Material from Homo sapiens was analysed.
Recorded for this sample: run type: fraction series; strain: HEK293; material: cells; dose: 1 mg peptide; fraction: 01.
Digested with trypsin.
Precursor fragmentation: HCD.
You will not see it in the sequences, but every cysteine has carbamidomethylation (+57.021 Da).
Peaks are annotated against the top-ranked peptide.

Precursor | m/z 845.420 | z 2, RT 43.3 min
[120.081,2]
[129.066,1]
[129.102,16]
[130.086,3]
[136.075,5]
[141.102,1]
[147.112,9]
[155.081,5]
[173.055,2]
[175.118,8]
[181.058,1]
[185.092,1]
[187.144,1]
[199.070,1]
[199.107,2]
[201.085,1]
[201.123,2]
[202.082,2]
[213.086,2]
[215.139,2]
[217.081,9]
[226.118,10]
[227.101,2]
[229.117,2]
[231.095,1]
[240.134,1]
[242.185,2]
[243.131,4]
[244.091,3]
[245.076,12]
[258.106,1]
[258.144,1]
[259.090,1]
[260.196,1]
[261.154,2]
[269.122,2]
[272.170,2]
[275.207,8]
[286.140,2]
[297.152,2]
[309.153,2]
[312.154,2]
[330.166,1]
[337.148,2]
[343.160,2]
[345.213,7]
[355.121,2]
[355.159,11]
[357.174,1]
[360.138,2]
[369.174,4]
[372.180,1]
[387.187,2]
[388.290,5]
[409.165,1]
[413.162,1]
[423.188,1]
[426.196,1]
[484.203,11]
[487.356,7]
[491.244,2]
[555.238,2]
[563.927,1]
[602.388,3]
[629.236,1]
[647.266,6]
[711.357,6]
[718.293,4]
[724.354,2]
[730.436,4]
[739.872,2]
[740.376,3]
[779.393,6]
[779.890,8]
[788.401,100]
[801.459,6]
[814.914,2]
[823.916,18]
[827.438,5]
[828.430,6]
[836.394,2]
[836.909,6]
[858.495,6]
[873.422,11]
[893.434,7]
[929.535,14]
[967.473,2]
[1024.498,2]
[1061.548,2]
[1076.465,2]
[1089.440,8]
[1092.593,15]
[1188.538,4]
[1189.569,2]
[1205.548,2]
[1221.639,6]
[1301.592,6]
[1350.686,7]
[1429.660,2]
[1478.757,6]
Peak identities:
m/z 788.401: y(14)^2
m/z 129.102: y(1)-18
m/z 1092.593: y(9)
m/z 929.535: y(8)
m/z 484.203: internal PGAEE
m/z 355.159: internal PGAE
m/z 226.118: internal PGA
m/z 147.112: y(1)
m/z 275.207: y(2)
m/z 779.890: y(14)-17^2
m/z 487.356: y(4)
m/z 1350.686: y(11)
m/z 1221.639: y(10)
m/z 836.909: prec-17^2
m/z 1478.757: y(13)
m/z 858.495: y(7)
m/z 711.357: y(12)^2
m/z 647.266: internal PGAEEY
m/z 779.393: y(14)-18^2
m/z 388.290: y(3)
m/z 136.075: imm. Y
m/z 155.081: internal PG
m/z 730.436: y(6)
m/z 130.086: y(1)-17
m/z 740.376: y(13)^2 13C
m/z 244.091: internal QD
m/z 602.388: y(5)
m/z 242.185: internal LK
m/z 269.122: b(3)
m/z 739.872: y(13)^2
m/z 343.160: internal QDV
m/z 231.095: internal EE-28
m/z 129.066: internal GA
m/z 201.085: internal AE
m/z 259.090: internal EE
m/z 258.106: internal GAE
Candidate: [Carbamyl]-APGAEEYAQQDVLKK
ID confidence: secure
Chemical formula: C73H116N20O26
Calculated mass: 1688.8370 Da
Protein: 2',3'-cyclic-nucleotide 3'-phosphodiesterase (CNP, P09543)
Species: Homo sapiens
Measured neutral mass: 1688.825 Da
Order not fixed by the main ion series: none